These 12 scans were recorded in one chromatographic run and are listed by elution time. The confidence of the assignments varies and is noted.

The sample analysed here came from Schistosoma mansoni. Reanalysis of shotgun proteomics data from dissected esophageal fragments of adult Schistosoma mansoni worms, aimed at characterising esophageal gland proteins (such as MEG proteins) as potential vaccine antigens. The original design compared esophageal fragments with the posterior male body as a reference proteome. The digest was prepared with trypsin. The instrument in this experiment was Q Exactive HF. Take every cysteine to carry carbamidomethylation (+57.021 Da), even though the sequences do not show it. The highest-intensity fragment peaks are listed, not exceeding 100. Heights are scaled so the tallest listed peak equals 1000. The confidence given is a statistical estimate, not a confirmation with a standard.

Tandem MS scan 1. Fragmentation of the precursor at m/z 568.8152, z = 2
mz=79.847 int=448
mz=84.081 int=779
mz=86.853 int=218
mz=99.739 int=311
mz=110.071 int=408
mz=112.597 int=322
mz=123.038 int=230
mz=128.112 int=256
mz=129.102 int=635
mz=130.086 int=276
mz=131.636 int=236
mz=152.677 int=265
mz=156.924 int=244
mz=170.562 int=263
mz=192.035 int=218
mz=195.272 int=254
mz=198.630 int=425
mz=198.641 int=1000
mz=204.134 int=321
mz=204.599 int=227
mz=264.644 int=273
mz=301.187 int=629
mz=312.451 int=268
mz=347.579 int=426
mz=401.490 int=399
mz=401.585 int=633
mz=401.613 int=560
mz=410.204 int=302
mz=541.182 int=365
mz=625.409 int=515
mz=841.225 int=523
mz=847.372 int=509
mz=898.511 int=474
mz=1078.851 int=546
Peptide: LTHCKPVPGK, probability 90%
Theoretical neutral mass: 1135.6172 Da
Fragment assignments:
mz,ion
84.081,immonium K-NH3
129.102,y1-H2O
301.187,y3
625.409,y6
110.071,immonium H
204.134,y2
130.086,y1-NH3

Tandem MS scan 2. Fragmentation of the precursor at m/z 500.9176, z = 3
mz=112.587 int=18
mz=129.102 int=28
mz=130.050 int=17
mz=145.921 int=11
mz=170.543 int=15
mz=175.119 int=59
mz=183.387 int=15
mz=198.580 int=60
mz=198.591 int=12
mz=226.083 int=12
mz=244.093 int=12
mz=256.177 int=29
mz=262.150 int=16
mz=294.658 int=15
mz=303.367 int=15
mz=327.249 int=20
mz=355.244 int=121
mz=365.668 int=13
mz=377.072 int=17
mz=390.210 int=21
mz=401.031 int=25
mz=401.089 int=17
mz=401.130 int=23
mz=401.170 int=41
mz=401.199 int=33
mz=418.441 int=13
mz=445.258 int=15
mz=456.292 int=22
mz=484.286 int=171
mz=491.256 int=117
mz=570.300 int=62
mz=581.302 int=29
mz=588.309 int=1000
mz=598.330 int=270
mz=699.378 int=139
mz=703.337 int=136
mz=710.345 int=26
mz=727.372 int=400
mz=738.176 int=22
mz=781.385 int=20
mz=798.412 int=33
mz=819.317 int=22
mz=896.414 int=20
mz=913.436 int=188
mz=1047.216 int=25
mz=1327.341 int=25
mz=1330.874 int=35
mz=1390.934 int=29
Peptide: RVVENEADPTQSR, probability 99%
Theoretical neutral mass: 1499.7328 Da
Fragment assignments:
mz,ion
588.309,y5
727.372,b6
598.330,b5
913.436,b8
484.286,b4
699.378,a6
703.337,y6
355.244,b3
491.256,y4
570.300,y5-H2O
175.119,y1
798.412,b7
581.302,b5-NH3
256.177,b2
710.345,b6-NH3
456.292,a4
390.210,y3
896.414,b8-NH3
781.385,b7-NH3
327.249,a3
262.150,y2
294.658,y5²⁺
226.083,internal EN-H2O
244.093,internal EN

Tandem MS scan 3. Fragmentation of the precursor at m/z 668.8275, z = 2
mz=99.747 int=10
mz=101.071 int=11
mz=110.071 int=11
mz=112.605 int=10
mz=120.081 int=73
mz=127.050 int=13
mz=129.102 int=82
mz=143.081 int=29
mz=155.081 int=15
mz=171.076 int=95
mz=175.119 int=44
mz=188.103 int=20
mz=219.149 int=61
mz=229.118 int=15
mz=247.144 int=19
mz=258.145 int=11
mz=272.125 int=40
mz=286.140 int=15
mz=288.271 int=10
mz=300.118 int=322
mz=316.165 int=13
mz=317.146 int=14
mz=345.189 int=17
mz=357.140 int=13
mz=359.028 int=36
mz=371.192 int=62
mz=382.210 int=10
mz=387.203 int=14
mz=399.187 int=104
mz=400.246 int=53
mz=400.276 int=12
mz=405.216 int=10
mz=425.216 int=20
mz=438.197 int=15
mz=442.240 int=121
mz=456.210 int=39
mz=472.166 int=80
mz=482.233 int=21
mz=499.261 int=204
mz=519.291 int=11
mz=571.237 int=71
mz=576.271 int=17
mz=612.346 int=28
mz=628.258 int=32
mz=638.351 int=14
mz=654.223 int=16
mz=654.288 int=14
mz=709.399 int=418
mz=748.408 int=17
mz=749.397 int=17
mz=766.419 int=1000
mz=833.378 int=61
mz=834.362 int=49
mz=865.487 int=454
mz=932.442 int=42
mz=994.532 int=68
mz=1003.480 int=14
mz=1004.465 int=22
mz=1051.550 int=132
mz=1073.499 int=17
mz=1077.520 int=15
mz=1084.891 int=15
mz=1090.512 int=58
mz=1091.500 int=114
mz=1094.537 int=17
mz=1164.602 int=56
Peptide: VFSAVEQTEGNR, probability 90%
Theoretical neutral mass: 1335.6419 Da
Fragment assignments:
mz,ion
120.081,immonium F
219.149,a2
833.378,y7
1090.512,y10
175.119,y1
932.442,y8
247.144,b2
576.271,y5
1003.480,y9
387.203,b4-H2O
316.165,b3-H2O
101.071,immonium Q
405.216,b4

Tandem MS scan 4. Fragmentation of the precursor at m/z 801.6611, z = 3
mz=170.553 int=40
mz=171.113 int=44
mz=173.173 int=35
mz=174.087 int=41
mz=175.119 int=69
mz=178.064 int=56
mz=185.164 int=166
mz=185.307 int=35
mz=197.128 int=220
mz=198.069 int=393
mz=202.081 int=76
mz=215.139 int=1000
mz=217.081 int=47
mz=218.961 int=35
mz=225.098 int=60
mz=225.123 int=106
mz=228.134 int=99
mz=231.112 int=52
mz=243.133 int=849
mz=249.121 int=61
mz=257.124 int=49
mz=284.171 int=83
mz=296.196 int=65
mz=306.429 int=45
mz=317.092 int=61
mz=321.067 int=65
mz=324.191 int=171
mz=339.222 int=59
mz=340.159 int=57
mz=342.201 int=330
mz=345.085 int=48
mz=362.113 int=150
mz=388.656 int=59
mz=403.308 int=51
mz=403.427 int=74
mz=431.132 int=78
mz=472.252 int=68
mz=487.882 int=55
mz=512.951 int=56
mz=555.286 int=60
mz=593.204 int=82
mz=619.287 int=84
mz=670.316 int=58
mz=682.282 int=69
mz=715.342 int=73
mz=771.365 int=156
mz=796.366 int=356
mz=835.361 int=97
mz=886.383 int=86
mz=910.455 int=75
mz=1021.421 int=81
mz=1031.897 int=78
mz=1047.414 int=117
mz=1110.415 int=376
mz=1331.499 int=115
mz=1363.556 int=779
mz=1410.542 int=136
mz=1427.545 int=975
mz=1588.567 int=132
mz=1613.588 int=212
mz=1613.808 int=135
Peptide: EIVINSCCPGYCDTDM[+15.9949]TSHK, probability 90%
Theoretical neutral mass: 2401.9647 Da
Fragment assignments:
mz,ion
215.139,a2
1427.545,y12
243.133,b2
1363.556,y12-CH4SO
1110.415,y9
342.201,b3
324.191,b3-H2O
771.365,y7-CH4SO
362.113,internal NSC
225.123,b2-H2O
228.134,internal IN
835.361,y7
886.383,y8-CH4SO
619.287,y5
284.171,y2
593.204,internal PGYCD
202.081,internal NS
472.252,y4
321.067,internal CC
225.098,internal SH
555.286,y5-CH4SO
670.316,y6-CH4SO
217.081,internal DT
174.087,internal NS-CO

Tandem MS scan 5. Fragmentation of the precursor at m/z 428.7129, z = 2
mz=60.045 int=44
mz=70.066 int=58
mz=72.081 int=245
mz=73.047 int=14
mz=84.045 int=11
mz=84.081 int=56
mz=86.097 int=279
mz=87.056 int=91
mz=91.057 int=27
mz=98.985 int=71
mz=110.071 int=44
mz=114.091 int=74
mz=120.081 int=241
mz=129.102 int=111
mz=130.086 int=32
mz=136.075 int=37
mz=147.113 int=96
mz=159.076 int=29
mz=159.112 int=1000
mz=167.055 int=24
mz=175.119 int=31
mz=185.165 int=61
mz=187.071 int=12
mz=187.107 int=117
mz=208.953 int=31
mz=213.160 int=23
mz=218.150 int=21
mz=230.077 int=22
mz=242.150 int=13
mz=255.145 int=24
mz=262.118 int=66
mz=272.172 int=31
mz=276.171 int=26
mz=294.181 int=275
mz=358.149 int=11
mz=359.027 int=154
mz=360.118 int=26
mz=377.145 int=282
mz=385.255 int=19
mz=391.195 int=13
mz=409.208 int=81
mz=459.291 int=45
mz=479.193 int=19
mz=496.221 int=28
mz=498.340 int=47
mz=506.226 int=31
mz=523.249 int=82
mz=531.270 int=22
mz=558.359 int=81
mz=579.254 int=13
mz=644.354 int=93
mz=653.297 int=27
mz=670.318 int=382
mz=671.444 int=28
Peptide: SVFNDFK, probability 99%
Theoretical neutral mass: 855.4127 Da
Fragment assignments:
mz,ion
159.112,a2
670.318,y5
377.145,internal FND
294.181,y2
72.081,immonium V
120.081,immonium F
187.107,b2
129.102,y1-H2O
147.113,y1
87.056,immonium N
523.249,y4
409.208,y3
262.118,internal FN
84.081,immonium K-NH3
60.045,a1
130.086,y1-NH3
506.226,y4-NH3
653.297,y5-NH3
276.171,y2-H2O
230.077,internal ND
391.195,y3-H2O

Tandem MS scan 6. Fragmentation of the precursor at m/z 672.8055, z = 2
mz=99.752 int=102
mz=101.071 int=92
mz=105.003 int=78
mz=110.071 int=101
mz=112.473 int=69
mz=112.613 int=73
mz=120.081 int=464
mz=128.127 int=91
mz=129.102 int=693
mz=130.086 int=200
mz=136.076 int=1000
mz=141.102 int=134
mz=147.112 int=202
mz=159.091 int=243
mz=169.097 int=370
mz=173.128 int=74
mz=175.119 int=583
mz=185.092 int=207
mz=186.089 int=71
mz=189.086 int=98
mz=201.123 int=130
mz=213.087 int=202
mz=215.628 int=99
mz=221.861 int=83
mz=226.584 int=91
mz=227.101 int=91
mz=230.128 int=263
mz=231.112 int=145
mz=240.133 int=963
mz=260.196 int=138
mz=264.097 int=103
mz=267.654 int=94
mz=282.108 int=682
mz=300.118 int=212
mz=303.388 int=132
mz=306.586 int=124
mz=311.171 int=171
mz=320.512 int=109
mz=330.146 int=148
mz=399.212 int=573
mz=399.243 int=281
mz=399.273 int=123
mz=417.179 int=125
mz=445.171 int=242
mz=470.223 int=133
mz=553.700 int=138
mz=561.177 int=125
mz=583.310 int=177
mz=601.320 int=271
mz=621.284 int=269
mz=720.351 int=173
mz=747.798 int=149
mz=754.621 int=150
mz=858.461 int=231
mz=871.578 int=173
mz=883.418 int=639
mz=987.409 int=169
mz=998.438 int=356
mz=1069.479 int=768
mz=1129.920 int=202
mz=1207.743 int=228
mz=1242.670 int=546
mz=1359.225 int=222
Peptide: QFADYVTETDR, probability 99%
Theoretical neutral mass: 1343.5994 Da
Fragment assignments:
mz,ion
136.076,immonium Y
1069.479,y9
883.418,y7
175.119,y1
120.081,immonium F
998.438,y8
621.284,y5
445.171,b4-NH3
720.351,y6
330.146,b3-NH3
101.071,a1

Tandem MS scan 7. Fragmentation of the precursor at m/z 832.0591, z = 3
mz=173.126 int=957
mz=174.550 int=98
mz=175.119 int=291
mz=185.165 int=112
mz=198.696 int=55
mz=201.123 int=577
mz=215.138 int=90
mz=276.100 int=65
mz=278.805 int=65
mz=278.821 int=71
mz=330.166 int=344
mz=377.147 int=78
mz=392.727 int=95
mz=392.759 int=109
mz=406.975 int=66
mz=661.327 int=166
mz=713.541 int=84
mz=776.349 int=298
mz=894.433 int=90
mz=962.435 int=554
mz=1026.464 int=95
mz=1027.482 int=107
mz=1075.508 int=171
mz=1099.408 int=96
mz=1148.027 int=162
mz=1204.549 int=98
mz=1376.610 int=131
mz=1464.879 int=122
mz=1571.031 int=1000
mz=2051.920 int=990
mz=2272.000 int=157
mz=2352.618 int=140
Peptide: SLEISEQEAAQREEAYEENIR, probability 90%
Theoretical neutral mass: 2493.1619 Da
Fragment assignments:
mz,ion
2051.920,y17
173.126,a2
201.123,b2
330.166,b3
175.119,y1
1026.464,y17²⁺
894.433,y7

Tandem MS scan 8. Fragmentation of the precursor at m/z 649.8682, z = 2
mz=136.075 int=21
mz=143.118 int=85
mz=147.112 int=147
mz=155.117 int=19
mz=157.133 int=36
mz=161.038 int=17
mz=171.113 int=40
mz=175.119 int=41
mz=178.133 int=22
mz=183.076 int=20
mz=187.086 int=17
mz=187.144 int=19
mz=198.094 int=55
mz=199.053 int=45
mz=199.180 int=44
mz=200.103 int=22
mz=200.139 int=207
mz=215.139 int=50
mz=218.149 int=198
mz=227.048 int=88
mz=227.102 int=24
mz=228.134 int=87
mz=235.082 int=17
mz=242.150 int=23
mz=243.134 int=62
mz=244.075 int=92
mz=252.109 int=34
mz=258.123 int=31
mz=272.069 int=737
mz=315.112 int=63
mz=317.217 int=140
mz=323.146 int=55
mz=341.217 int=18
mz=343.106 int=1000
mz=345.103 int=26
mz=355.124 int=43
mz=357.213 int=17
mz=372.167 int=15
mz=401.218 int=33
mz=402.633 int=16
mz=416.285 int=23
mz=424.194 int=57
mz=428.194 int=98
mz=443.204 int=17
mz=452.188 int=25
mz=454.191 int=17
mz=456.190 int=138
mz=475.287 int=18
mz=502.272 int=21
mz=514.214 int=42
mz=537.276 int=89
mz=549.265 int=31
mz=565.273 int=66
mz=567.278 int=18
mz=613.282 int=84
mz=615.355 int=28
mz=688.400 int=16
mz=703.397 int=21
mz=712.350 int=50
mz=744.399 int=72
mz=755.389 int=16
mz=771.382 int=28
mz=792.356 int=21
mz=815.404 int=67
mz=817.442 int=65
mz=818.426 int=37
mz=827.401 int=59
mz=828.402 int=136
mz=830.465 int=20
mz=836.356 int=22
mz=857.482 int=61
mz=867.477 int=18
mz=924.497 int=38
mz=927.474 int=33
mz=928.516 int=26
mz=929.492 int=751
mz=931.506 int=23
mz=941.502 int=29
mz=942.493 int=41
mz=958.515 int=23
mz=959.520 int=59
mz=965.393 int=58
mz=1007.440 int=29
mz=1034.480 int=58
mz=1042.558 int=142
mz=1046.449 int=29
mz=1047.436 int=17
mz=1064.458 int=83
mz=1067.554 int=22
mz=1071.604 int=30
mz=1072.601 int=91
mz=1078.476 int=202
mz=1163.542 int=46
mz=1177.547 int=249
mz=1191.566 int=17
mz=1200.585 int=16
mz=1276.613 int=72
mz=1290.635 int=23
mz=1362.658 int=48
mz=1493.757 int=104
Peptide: NLIQENVLEVK, probability 90%
Theoretical neutral mass: 1297.7242 Da
Fragment assignments:
mz,ion
200.139,a2
147.112,y1
228.134,b2
712.350,b6
924.497,b8
1071.604,y9
941.502,y8-NH3
958.515,y8
830.465,y7
341.217,b3
357.213,y3-H2O

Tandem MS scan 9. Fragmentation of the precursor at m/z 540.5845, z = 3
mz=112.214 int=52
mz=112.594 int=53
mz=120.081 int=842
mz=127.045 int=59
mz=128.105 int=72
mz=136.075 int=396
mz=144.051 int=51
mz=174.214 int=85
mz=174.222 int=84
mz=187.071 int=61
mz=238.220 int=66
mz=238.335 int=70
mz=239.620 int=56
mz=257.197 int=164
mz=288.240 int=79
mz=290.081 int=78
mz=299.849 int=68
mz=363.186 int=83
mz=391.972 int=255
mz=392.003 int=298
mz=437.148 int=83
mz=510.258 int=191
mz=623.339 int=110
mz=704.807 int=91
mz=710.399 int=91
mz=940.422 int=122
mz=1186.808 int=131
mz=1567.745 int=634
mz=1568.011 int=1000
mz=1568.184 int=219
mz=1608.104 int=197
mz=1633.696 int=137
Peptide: CEFQDAFVLFSEK, probability 90%
Theoretical neutral mass: 1618.7337 Da
Fragment assignments:
mz,ion
120.081,immonium F
510.258,y4
623.339,y5
437.148,b3
363.186,y3
290.081,b2

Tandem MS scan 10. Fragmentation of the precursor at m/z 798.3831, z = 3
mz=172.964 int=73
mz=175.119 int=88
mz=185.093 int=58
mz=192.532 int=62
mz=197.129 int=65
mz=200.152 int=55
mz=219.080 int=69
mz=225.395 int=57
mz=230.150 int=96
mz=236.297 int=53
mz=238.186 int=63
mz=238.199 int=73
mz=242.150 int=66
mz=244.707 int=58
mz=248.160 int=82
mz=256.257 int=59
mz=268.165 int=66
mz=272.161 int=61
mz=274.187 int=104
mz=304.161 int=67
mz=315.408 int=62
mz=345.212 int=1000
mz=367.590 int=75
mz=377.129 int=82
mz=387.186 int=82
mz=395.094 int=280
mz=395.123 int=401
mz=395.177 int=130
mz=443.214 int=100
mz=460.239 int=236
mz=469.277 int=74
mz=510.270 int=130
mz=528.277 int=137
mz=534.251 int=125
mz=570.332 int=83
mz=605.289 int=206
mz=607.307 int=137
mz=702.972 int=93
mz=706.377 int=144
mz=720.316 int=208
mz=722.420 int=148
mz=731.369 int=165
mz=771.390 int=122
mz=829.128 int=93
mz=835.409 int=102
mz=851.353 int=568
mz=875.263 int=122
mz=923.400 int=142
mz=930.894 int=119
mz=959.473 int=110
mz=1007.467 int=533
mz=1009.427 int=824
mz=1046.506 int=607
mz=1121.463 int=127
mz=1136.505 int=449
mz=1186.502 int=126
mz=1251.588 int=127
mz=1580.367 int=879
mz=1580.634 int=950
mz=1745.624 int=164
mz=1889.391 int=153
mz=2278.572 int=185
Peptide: ATGGQLIVSLADMEGDEVFDPTK, probability 90%
Theoretical neutral mass: 2392.1468 Da
Fragment assignments:
mz,ion
345.212,y3
1007.467,y9
1136.505,y10
460.239,y4
722.420,b8-H2O
706.377,y6
607.307,y5
528.277,b6
510.270,b6-H2O
443.214,y4-NH3
230.150,y2-H2O
387.186,internal SLAD
248.160,y2
272.161,internal SLA

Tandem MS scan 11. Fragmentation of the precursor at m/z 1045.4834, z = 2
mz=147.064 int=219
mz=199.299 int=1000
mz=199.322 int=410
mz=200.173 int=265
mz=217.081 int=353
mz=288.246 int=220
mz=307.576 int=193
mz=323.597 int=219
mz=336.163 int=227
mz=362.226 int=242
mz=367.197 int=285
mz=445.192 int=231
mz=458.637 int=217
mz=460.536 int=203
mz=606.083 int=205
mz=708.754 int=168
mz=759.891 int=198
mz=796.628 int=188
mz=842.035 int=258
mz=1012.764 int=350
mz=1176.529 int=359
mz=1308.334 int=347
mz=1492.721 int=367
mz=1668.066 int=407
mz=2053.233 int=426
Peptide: SEIDLQDIMDAYESIYGK, probability 60%; else another sequence or form, probability 40%
Fragment assignments:
mz,ion
1176.529,y10
217.081,b2
367.197,y3
445.192,b4

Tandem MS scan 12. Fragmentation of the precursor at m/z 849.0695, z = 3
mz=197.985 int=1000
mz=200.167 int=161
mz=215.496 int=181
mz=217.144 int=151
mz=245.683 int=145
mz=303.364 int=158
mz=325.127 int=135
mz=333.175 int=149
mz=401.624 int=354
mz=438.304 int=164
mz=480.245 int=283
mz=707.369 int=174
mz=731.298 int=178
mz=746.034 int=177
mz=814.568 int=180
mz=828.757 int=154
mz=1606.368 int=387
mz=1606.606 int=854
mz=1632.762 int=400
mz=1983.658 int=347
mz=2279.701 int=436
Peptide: EMLDESPGPLNFTM[+15.9949]FINLFGEK, probability 50%; else EM[+15.9949]LDESPGPLNFTMFINLFGEK, probability 10%; else another sequence or form, probability 40%
The site of the modification is ambiguous.
Fragment assignments for the first candidate:
mz,ion
480.245,y4
707.369,y6
333.175,y3